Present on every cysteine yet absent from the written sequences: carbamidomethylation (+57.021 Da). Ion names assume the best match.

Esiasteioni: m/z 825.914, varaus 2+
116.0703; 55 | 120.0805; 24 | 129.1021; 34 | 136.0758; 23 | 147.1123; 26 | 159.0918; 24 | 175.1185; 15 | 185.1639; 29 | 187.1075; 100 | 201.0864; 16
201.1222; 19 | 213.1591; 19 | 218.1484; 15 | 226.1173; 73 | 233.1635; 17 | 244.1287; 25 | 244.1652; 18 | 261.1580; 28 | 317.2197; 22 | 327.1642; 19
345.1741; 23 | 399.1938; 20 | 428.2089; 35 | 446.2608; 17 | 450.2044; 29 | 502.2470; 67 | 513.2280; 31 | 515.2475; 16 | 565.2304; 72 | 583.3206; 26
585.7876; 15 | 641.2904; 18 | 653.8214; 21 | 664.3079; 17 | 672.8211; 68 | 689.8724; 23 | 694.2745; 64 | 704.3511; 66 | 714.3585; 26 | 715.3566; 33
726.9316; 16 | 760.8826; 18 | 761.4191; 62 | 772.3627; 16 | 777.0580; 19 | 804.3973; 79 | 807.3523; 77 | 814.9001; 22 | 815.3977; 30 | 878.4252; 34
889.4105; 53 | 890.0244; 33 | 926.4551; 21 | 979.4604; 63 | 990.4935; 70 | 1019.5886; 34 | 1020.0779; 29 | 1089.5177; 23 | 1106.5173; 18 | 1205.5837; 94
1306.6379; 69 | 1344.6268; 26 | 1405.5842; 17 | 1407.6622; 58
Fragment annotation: {"b10": 1205.58, "b7-NH3": 807.35, "b2-H2O": 226.12, "y8": 990.49, "y11": 1306.64, "y12++": 704.35, "b4-H2O": 428.21, "y1-H2O": 129.10, "y5": 583.32, "y1": 147.11, "y6": 714.36, "b2": 244.13, "immonium Y": 136.08, "b3": 345.17, "y3": 317.22, "y11++": 653.82, "b3-H2O": 327.16, "y2-NH3": 201.12, "y13++": 760.88, "y4": 446.26, "b5-H2O": 515.25, "y2": 218.15}
ID: [Carbamyl]-SLTTSQYLMHEVAK [very strong, 99%]
Modifications: carbamylation on the N-terminus; Elemental formula: C71H115N19O24S; Calculated monoisotopic mass: 1649.8083 Da; Share of listed intensity explained: 36%; Protein's organism: Homo sapiens; Neutral mass: 1649.813 Da; Order taken from the database: T4-Q6, Y7-L8

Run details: organism=Homo sapiens. Recorded for this sample: strain: U2OS; extract: His10-SUMO-2 conjugate purification (denaturing). Enzymatic digestion was performed using trypsin. Fragment ions were generated by HCD.